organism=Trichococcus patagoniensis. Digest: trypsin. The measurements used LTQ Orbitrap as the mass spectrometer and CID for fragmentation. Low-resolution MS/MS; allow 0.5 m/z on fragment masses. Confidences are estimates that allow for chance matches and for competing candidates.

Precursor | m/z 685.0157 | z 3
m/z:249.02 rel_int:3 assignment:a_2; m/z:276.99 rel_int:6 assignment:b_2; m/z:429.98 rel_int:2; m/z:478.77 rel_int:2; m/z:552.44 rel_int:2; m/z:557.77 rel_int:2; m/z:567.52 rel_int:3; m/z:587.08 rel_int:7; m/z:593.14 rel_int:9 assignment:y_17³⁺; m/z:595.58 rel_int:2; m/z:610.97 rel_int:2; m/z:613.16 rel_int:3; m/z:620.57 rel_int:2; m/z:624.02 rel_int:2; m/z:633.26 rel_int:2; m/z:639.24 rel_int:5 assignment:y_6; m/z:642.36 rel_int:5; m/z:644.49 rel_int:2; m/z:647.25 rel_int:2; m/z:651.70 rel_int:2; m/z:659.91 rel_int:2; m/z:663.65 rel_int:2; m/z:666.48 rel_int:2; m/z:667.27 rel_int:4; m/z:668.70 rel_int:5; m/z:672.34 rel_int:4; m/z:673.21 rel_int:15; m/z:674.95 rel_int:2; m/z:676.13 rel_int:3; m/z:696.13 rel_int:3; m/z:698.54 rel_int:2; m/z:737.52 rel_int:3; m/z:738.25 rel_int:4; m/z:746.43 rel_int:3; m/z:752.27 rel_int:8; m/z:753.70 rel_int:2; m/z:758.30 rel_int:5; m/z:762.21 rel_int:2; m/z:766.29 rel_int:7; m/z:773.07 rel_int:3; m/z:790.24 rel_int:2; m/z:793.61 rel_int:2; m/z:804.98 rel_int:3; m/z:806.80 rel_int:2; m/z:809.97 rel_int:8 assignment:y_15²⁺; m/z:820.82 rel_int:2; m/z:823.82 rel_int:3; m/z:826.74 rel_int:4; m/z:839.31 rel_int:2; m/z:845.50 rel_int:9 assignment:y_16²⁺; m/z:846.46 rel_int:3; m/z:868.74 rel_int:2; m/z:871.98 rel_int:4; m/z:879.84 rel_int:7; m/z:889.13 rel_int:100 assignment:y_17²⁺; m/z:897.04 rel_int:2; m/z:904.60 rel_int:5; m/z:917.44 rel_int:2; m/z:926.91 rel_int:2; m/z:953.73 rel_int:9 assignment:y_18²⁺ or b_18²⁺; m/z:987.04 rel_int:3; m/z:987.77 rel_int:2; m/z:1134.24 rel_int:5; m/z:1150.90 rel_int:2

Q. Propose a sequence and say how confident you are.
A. {"FESADLHAIETSLSGGKYK": "99%"}

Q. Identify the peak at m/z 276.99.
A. What appears at m/z 276.99 is b_2, namely the first 2 residues (FE), charge 1+.

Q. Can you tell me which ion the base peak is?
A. The signal at m/z 889.13 is annotated y_17²⁺: the last 17 residues (SADLHAIETSLSGGKYK), charge 2+.

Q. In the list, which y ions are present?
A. y6, y15, y16 and y17.